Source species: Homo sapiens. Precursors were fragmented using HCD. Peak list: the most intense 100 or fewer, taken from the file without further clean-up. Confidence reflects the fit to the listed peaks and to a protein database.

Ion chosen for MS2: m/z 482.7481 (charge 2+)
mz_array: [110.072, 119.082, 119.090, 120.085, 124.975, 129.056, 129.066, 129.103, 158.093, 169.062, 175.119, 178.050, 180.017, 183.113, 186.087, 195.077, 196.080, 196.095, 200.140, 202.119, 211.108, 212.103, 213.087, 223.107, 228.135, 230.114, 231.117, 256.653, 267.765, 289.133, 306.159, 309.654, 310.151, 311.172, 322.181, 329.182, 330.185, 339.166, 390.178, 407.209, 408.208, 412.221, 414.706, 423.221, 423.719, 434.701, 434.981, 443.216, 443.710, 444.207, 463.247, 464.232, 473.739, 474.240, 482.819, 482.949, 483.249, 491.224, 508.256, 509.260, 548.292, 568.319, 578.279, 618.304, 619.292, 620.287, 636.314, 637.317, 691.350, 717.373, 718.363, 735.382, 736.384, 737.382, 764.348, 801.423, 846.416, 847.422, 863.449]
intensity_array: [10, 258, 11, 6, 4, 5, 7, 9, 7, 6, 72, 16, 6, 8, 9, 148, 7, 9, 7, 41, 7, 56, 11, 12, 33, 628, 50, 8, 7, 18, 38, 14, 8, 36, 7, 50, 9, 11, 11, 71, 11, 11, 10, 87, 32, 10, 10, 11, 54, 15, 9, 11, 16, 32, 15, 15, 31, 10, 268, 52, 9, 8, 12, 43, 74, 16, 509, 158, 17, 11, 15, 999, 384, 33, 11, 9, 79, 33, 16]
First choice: TQVQTTMR (99%)
Modifications: none
Elemental formula: C38H69N13O14S
Precursor mass error: +0.9 ppm
Bond coverage: 7 of 7
Protein match: Dynactin subunit 2 (DCTN2, Q13561)
Position in protein: 372-379
Organism: Homo sapiens
Order not shown by the fragments: none
Fragment assignments:
- 735.382: y6
- 230.114: b2
- 636.314: y5
- 736.384: y6 M+1
- 508.256: y4
- 637.317: y5 M+1
- 423.221: y7-18^2
- 846.416: y7-17
- 619.292: y5-17
- 175.119: y1
- 407.209: y3
- 212.103: b2-18
- 509.260: y4 M+1
- 329.182: b3
- 231.117: b2 M+1
- 618.304: y5-18
- 202.119: a2
- 306.159: y2
- 311.172: b3-18
- 737.382: y6 M+2
- 847.422: y7-17 M+1
- 228.135: QV internal
- 423.719: y7-18^2 M+1
- 474.240: p-17^2
- 289.133: y2-17
- 863.449: y7
- 473.739: p-18^2
- 718.363: y6-17
- 309.654: y5-18^2
- 390.178: y3-17
- 717.373: y6-18
- 213.087: b2-17
- 408.208: y3 M+1
- 491.224: y4-17
- 330.185: b3 M+1
- 310.151: y5-17^2
- 158.093: y1-17
- 200.140: QV-28 internal